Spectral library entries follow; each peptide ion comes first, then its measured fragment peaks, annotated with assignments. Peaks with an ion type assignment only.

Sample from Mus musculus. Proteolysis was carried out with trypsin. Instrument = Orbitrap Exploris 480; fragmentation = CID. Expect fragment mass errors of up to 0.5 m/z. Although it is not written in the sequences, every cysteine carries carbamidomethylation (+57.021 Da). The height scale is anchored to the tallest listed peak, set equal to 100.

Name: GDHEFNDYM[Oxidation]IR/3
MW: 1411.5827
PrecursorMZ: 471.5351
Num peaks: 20
174.95 18 y1
288.06 29 y2
299.61 36 y4(2+)
350.57 11 b6(2+)
357.22 19 y5(2+)
408.22 48 b7(2+)
414.30 12 y6(2+) or y9(3+)
435.15 100 y3
436.21 27 y3 13C
465.52 23 precursor-H2O(3+)
489.65 45 b8(2+)
563.42 20 b9(2+)
586.15 8 b5
598.28 58 y4
599.38 19 y4 13C
619.63 6 b10(2+)
700.23 9 b6
713.28 30 y5
714.30 8 y5 13C
815.28 19 b7
Match confidence: 99%